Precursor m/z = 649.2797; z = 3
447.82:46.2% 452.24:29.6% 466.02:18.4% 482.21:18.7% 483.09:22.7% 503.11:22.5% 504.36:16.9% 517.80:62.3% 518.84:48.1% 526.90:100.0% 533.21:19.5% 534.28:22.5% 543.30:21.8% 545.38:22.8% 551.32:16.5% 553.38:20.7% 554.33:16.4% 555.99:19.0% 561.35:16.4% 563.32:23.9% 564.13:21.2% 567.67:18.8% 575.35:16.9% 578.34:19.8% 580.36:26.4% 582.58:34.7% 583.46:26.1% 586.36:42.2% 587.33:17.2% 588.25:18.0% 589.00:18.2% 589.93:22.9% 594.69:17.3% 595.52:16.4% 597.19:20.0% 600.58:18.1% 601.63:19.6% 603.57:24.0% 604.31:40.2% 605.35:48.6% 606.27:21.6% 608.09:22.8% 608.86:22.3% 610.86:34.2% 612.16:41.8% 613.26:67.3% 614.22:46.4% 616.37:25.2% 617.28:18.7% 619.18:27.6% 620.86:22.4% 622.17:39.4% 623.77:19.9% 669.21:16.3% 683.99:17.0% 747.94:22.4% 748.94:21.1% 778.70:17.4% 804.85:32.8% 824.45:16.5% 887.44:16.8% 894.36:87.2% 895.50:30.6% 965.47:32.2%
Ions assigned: 452.24 is y3+, 894.36 is y6+, 965.47 is y7+, 747.94 is b13++, 804.85 is b14++, 447.82 is b8++ or y6++, 526.90 is y8++ or b10++, 563.32 is b4-NH3+ or y4-NH3+, 580.36 is y4+ or b4+, 683.99 is y12++ or b12++, 895.50 is y6+ M+1
Likeliest peptide: YRPYDGAASAY[+79.9663]AQNYR
Certainty: 0.80
Alternatives: YRPYDGAAS[+79.9663]AYAQNYR, 0.05
These differ only in where the modification sits.
Organism: Homo sapiens | Neutral mass: 1944.817 Da

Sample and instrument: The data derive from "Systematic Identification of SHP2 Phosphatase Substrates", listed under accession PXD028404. This one is from Homo sapiens. The study identifies direct substrates of the tyrosine phosphatase SHP2 (PTPN11) by combining three phosphoproteomic experiments in SHP2-knockout HEK293 cells re-expressing wild-type or substrate-trapping (C459S/D425A) SHP2 after EGF stimulation. The experiments are pull-down of the trapping mutant complex, global phosphotyrosine profiling, and an in vitro dephosphorylation assay of vanadate-released trapped substrates. DOK1 pull-downs were used for validation. Conditions of this sample: strain: HEK293 SHP2 knockout; material: cells; genotype: SHP2 C459S/D425A substrate-trapping mutant. The proteins were cleaved with trypsin. These are CID spectra acquired on LTQ Orbitrap Velos. The fragment scans are low resolution (about ±0.5 m/z).